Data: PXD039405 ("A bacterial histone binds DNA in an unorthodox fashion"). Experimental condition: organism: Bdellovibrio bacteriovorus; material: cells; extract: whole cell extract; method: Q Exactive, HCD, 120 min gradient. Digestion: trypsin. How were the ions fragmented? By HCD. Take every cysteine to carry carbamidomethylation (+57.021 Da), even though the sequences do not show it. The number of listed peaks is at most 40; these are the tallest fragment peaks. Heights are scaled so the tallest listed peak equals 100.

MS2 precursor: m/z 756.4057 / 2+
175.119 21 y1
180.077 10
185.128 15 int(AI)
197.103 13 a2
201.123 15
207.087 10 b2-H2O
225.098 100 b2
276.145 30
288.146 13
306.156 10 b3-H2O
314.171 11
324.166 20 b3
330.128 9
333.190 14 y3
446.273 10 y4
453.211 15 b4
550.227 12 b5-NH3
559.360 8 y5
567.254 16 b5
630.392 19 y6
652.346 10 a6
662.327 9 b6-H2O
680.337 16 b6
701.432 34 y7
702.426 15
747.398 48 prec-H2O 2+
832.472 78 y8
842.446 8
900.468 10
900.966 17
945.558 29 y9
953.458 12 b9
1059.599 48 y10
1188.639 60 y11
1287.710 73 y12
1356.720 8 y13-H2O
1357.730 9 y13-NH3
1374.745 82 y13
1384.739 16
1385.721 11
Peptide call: HSVENIMAAILASR (50%) / HSVENLMAAILASR (50%)
Neutral mass: 1510.797 Da